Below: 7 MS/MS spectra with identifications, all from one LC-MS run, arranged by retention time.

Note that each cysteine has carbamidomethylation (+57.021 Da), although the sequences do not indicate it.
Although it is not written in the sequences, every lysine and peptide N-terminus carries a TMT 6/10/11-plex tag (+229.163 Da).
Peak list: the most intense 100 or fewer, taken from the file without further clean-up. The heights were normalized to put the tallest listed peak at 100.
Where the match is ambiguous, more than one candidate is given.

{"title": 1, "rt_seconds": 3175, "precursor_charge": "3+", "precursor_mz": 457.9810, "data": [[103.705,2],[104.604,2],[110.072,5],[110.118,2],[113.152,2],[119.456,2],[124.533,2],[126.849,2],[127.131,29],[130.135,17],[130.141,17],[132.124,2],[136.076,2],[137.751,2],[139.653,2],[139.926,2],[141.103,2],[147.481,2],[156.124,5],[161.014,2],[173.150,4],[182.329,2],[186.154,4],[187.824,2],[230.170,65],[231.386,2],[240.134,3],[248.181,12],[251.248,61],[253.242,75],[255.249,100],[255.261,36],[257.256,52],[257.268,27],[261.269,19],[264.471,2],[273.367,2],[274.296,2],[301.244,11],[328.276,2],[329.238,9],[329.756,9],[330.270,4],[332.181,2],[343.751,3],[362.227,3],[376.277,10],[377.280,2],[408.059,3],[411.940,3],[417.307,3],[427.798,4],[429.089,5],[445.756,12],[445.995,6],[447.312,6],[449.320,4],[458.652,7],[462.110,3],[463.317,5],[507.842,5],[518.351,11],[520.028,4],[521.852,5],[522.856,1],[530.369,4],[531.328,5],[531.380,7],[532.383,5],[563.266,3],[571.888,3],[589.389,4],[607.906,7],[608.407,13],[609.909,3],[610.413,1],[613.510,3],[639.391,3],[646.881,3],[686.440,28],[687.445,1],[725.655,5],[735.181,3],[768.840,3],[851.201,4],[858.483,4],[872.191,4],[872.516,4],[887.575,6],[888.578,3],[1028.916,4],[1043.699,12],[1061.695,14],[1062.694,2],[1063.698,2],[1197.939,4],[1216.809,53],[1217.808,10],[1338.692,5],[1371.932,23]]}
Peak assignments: y1 +K at 376.277; y2 +A at 447.312; y3 +A at 518.351; y4 +A at 589.389; y5 +P at 686.440; y6 +K at 1043.699; b1 +V at 329.238; b2^2+ +K at 343.751; b4^2+ +PA at 427.798; b5^2+ +A at 463.317; a1 at 301.244; prec at 1371.932; tag ion at 230.170; tag reporter at 127.131; tag reporter at 130.135; tag reporter at 130.141; y1 isotope at 377.280; y5 isotope at 687.445
Peptide: VKPAAAK, 90%
Theoretical neutral mass: 1370.9218 Da
Matched intensity: 27%
Organism: Cyprinodon variegatus

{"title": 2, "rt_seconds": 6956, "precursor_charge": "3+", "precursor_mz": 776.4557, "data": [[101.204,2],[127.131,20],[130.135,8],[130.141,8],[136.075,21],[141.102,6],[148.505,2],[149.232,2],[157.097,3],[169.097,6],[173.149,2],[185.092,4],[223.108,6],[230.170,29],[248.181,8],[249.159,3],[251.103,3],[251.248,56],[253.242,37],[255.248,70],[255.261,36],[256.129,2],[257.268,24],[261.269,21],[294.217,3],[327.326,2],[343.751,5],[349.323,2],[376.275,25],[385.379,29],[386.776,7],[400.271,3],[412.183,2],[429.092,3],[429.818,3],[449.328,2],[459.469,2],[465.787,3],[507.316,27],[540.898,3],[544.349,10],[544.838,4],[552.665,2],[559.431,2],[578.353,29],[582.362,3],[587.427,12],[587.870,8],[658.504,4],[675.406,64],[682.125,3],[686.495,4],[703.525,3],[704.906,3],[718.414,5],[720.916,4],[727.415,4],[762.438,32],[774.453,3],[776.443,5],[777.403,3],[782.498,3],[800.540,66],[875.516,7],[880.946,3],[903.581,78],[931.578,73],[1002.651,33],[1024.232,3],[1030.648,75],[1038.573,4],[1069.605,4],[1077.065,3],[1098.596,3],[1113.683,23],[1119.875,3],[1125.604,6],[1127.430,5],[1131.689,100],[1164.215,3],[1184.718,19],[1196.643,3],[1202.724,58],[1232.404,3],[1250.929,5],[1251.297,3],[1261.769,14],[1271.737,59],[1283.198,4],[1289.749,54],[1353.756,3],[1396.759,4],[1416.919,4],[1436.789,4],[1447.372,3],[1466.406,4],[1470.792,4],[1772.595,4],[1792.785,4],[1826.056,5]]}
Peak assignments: y1 +K at 376.275; y2 +M at 507.316; y3 +A at 578.353; y4 +P at 675.406; y5 +S at 762.438; y6 +L at 875.516; y7 +Y at 1038.573; y8 +S at 1125.604; y9 +A at 1196.643; y11 +VT at 1396.759; b1 +K at 587.427; b1^2+ at 294.217; b2 +V at 686.495; b2^2+ at 343.751; b3 +N at 800.540; b4 +M at 931.578; b5 +V at 1030.648; b6 +T at 1131.689; b7 +A at 1202.724; b8 +S at 1289.749; b6-18 at 1113.683; b7-18 at 1184.718; b8-18 at 1271.737; b10-18^2+ at 774.453; a1 at 559.431; a2 at 658.504; a4 at 903.581; a5 at 1002.651; a8 at 1261.769; internal PA-28 at 141.102; internal SP-28 at 157.097; internal PA at 169.097; internal SP at 185.092; internal SY-28 at 223.108; internal SY at 251.103; internal SPA at 256.129; imm Y at 136.075; tag ion at 230.170; tag reporter at 127.131; tag reporter at 130.135; tag reporter at 130.141
Peptide: KVNMVTASYLSPAMK, 99%
Theoretical neutral mass: 2326.3361 Da
Matched intensity: 68%
Organism: Cyprinodon variegatus

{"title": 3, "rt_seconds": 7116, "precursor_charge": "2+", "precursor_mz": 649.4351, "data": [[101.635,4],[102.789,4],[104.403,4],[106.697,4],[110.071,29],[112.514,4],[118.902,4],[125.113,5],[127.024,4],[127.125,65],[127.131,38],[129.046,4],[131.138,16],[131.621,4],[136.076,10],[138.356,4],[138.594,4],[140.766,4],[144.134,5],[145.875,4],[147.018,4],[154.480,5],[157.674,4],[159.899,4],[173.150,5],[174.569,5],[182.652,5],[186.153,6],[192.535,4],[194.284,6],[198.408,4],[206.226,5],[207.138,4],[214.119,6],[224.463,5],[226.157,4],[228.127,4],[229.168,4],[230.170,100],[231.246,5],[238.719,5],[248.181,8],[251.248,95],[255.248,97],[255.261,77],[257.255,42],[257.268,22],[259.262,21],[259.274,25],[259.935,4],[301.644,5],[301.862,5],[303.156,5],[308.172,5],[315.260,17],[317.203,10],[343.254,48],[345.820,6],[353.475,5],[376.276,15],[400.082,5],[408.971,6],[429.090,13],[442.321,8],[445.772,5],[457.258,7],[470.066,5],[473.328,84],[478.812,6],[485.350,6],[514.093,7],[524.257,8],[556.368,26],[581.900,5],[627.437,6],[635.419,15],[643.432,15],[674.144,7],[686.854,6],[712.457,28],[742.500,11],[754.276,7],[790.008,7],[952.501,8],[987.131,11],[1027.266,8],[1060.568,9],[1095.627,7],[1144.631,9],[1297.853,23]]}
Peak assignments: y1 +K at 376.276; y2 +P at 473.328; y4 +GL at 643.432; y5 +V at 742.500; b1 +L at 343.254; b2 +V at 442.321; b3 +N at 556.368; b5 +VG at 712.457; a1 at 315.260; prec at 1297.853; tag ion at 230.170; tag reporter at 127.125; tag reporter at 127.131; tag reporter at 131.138
Peptide: LVNVGLPK, 99%
Theoretical neutral mass: 1296.8535 Da
Matched intensity: 38%

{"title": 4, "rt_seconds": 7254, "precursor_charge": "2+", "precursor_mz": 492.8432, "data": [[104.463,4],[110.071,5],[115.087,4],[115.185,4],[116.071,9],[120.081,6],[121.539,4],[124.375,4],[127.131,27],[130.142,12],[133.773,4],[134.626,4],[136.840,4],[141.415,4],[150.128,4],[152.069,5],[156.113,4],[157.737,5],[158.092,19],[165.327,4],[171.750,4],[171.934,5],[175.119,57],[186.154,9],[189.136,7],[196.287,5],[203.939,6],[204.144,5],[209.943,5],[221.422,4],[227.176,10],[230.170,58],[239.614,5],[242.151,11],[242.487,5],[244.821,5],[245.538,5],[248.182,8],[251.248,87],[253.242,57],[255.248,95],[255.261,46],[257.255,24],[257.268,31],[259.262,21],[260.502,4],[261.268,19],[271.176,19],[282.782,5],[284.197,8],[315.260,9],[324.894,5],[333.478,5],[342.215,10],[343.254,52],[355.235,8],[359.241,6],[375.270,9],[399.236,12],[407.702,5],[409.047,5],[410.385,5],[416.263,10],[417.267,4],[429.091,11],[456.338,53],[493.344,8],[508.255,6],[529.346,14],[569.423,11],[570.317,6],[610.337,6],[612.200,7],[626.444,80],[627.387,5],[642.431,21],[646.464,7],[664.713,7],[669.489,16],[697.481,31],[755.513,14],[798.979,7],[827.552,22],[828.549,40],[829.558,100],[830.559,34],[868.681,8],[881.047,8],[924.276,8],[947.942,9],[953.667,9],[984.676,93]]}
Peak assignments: y1 +R at 175.119; y3 +AL at 359.241; y4 +G at 416.263; y5 +I at 529.346; y6 +L at 642.431; b1 +L at 343.254; b2 +L at 456.338; b3 +I at 569.423; b4 +G at 626.444; b5 +A at 697.481; y1-17 at 158.092; y2-17 at 271.176; y3-17 at 342.215; y4-17 at 399.236; a1 at 315.260; a5 at 669.489; prec at 984.676; internal IGA at 242.151; internal LIG at 284.197; internal LIGA at 355.235; tag ion at 230.170; tag reporter at 127.131; tag reporter at 130.142; y4 isotope at 417.267
Peptide: LLIGALR, 98%
Theoretical neutral mass: 983.6694 Da
Matched intensity: 41%

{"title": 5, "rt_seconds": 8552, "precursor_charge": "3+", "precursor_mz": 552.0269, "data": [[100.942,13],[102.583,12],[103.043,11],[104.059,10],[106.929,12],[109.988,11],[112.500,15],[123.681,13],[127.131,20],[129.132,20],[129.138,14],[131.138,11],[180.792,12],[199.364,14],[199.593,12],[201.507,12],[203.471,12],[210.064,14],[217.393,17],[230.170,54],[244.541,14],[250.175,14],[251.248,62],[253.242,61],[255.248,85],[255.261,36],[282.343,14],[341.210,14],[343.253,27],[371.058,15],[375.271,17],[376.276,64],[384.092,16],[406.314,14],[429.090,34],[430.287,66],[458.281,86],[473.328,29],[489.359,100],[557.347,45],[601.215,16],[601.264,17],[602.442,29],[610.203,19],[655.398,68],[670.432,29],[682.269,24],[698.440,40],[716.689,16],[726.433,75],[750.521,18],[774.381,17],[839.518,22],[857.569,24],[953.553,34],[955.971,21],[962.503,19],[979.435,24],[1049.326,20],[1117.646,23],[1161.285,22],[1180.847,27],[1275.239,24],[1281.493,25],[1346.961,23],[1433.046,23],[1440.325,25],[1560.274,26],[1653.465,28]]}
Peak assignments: y1 +K at 376.276; y2 +I at 489.359; y3 +I at 602.442; b1 +I at 343.253; b2 +S at 430.287; b4 +PQ at 655.398; b5 +A at 726.433; b6 +L at 839.518; b7 +N at 953.553; a5 at 698.440; tag ion at 230.170; tag reporter at 127.131; tag reporter at 129.132; tag reporter at 129.138; tag reporter at 131.138
Peptide: ISPQALNVIIK, 99%
Theoretical neutral mass: 1653.0595 Da
Matched intensity: 34%
Organism: Cyprinodon variegatus

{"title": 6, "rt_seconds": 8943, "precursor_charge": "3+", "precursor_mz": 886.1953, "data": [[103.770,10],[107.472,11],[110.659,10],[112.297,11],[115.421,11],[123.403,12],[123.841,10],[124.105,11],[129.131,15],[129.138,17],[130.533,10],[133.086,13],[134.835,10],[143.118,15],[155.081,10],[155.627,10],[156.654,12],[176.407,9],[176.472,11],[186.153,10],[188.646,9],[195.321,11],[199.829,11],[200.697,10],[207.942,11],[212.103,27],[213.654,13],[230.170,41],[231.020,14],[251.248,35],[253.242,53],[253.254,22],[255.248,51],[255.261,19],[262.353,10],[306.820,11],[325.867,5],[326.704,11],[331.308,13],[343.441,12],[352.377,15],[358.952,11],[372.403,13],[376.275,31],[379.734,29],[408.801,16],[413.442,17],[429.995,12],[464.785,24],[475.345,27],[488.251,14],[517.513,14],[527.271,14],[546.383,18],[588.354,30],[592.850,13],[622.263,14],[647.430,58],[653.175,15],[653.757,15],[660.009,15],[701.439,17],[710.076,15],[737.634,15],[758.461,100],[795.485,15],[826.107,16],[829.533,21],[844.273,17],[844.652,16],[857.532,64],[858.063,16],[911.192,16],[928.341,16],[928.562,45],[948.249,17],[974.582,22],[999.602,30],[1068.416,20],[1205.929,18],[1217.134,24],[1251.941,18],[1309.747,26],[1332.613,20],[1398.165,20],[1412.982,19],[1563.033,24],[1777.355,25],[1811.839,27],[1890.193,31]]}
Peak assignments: y1 +K at 376.275; y2 +V at 475.345; y3 +A at 546.383; y4 +T at 647.430; b4 at 588.354; b5 +I at 701.439; b6 +G at 758.461; b7 +V at 857.532; b8 +A at 928.562; b9 +A at 999.602; y6-18 at 829.533; internal GPG at 212.103; tag ion at 230.170; tag reporter at 129.131; tag reporter at 129.138
Peptide: LSGTIGVAAVTAGPGLTNTVTAVK, 90%
Theoretical neutral mass: 2655.5577 Da
Matched intensity: 31%
Organism: Cyprinodon variegatus

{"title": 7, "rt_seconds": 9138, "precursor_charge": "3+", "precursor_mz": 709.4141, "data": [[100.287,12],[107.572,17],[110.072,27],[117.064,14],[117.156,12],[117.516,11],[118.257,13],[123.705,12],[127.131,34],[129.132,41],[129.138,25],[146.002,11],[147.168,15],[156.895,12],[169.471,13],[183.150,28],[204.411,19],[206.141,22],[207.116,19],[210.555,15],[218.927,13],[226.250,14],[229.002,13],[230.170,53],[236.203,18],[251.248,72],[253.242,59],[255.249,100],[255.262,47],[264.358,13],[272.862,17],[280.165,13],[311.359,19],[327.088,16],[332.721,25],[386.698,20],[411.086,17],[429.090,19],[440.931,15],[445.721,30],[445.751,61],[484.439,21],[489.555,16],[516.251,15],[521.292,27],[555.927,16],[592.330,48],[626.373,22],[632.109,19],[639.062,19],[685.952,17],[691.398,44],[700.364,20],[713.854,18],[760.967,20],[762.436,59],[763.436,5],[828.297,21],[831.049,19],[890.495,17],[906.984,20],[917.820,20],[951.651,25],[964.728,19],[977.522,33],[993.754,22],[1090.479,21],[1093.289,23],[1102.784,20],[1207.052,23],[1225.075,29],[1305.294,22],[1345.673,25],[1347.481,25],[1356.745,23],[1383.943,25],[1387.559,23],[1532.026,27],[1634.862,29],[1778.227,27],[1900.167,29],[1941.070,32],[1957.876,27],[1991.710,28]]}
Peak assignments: y3 +SYK at 626.373; b2 +YQ at 521.292; b3 +A at 592.330; b4 +V at 691.398; b5 +A at 762.436; b6 +Q at 890.495; b7 +S at 977.522; tag ion at 230.170; tag reporter at 127.131; tag reporter at 129.132; tag reporter at 129.138; b5 isotope at 763.436
Peptide: YQAVAQSPISLLSYK, 90%
Theoretical neutral mass: 2125.2189 Da
Matched intensity: 20%
Organism: Cyprinodon variegatus

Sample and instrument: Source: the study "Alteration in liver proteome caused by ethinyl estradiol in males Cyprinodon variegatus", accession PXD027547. The sample derives from Cyprinodon variegatus. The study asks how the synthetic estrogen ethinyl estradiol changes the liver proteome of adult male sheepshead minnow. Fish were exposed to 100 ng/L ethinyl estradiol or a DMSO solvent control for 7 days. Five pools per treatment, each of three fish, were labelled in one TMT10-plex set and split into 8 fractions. Sample conditions: run type: fraction series; material: liver; sex: male; TMT mix: 5 ethinyl estradiol 100 ng/L pools and 5 solvent control (DMSO) pools; time: 7 days exposure. The sample was digested using trypsin. Instrument = LTQ Orbitrap Elite.